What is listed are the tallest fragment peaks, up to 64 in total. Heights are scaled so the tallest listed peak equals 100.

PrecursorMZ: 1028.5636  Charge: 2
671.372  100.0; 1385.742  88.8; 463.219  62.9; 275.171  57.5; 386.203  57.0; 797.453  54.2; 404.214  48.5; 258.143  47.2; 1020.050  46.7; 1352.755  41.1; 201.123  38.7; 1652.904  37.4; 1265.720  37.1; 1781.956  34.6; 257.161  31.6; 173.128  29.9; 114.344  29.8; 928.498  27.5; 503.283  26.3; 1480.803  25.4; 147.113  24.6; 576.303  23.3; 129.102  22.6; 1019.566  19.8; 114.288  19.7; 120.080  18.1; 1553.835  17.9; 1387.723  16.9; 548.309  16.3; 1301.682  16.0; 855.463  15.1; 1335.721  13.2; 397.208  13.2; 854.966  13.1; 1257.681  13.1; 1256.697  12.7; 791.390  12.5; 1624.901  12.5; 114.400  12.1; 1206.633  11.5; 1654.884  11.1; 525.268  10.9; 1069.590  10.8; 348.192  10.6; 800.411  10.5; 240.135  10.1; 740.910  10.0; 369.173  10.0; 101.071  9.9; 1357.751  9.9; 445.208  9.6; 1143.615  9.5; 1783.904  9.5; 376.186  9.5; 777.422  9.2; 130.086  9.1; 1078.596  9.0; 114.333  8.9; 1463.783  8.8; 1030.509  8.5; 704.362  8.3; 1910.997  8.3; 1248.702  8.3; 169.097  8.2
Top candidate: SLFDIQSPVRIEPAVEQK
Probability correct: 99%
Calculated mass: 2055.1001 Da | Cleavages seen: 14 of 17 | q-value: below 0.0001 | Protein match: Ancillary SecYEG translocon subunit/Cell division coordinator CpoB TPR domain-containing protein (Amuc_1056, B2UQZ7) | Protein positions: 228-245 | Protein's organism: Akkermansia muciniphila | Neutral mass: 2055.113 Da
Matched peaks:
671.372  100.0 [y6+]; 1385.742  88.8 [b12+]; 463.219  62.9 [b4+]; 275.171  57.5 [y2+]; 386.203  57.0 [y3-H2O+]; 797.453  54.2 [y14++]; 404.214  48.5 [y3+]; 258.143  47.2 [y2-NH3+]; 1020.050  46.7 [prec-NH3++]; 1352.755  41.1 [y12+]; 201.123  38.7 [b2+]; 1652.904  37.4 [b15+]; 1265.720  37.1 [y11+]; 1781.956  34.6 [b16+]; 257.161  31.6 [y2-H2O+]; 173.128  29.9 [a2+]; 114.344  29.8 [?]; 928.498  27.5 [y16++]; 503.283  26.3 [y4+]; 1480.803  25.4 [y13+]; 147.113  24.6 [y1+]; 576.303  23.3 [b5+]; 129.102  22.6 [y1-H2O+]; 1019.566  19.8 [?]; 114.288  19.7 [?]; 120.080  18.1 [immonium F]; 1553.835  17.9 [b14+]; 1387.723  16.9 [?]; 548.309  16.3 [a5+]; 1301.682  16.0 [?]; 855.463  15.1 [y15++ 13C]; 1335.721  13.2 [y12-NH3+]; 397.208  13.2 [EPAV internal]; 854.966  13.1 [y15++]; 1257.681  13.1 [?]; 1256.697  12.7 [b11+]; 791.390  12.5 [b7+]; 1624.901  12.5 [a15+]; 114.400  12.1 [?]; 1206.633  11.5 [?]; 1654.884  11.1 [?]; 525.268  10.9 [PAVEQ internal]; 1069.590  10.8 [y9+]; 348.192  10.6 [b3+]; 800.411  10.5 [y7+]; 240.135  10.1 [?]; 740.910  10.0 [y13++]; 369.173  10.0 [?]; 101.071  9.9 [immonium Q]; 1357.751  9.9 [a12+]; 445.208  9.6 [b4-H2O+]; 1143.615  9.5 [b10+]; 1783.904  9.5 [?]; 376.186  9.5 [LFD internal]; 777.422  9.2 [b14++]; 130.086  9.1 [y1-NH3+]; 1078.596  9.0 [?]; 114.333  8.9 [?]; 1463.783  8.8 [y13-NH3+]; 1030.509  8.5 [?]; 704.362  8.3 [b6+]; 1910.997  8.3 [?]; 1248.702  8.3 [y11-NH3+]; 169.097  8.2 [PA internal]

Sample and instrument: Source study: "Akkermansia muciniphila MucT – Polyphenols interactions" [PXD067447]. The biological source of the sample is Akkermansia muciniphila ATCC BAA-835. The study examines how the gut bacterium Akkermansia muciniphila MucT adapts at the proteome level to dietary proanthocyanidins, with attention to iron acquisition and xenosiderophore uptake. Cultures were grown in basal medium with cranberry PACs, grape skin PACs, urolithin A or a vehicle control, in triplicate, and harvested after 12 and 21 hours. The sample: strain: MucT (ATCC BAA-835); material: cells; medium: basal medium; treatment: vehicle control; time: 21 h. Proteolysis was carried out with trypsin. The measurements used Orbitrap Exploris 480 as the mass spectrometer and HCD for fragmentation.